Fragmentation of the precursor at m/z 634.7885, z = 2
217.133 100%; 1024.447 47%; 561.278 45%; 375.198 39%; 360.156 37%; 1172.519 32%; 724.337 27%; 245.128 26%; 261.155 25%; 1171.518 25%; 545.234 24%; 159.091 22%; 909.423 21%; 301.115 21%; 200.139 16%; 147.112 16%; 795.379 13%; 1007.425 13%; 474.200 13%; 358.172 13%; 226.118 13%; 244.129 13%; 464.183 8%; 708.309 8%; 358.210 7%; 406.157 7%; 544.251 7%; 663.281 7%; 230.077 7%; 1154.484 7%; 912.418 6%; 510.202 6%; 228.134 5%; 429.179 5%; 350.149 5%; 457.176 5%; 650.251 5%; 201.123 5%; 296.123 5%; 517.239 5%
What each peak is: y(1) = 147.11, W immonium = 159.09, a(2) = 217.13, int DN = 230.08, y(2)-17 = 244.13, b(2) = 245.13, y(2) = 261.16, int DNA = 301.12, int YW = 350.15, y(3)-17 = 358.17, b(3) = 360.16, y(3) = 375.20, b(4)-17 = 457.18, b(4) = 474.20, a(5) = 517.24, y(4)-17 = 544.25, b(5) = 545.23, y(4) = 561.28, y(5) = 724.34, y(6) = 795.38, y(7) = 909.42, y(8)-17 = 1007.43, y(8) = 1024.45, y(9)-17 = 1154.48, y(9) = 1171.52, y(9) 13C = 1172.52
Assignment: PFDNAYWNNK
How sure: 99%
Competing matches: none found
Modifications: none
Elemental formula: C59H77N15O17
Monoisotopic mass: 1267.5622 Da
Error: +0.2 ppm
Backbone bonds with an ion: 9 of 9
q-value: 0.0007
Protein's organism: Bdellovibrio bacteriovorus
Precursor neutral mass: 1267.562 Da

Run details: Sample conditions: organism: Bdellovibrio bacteriovorus; material: cells; extract: whole cell extract; method: Q Exactive, HCD, 120 min gradient. Peptides were generated by digestion with trypsin. Ions fragmented via HCD.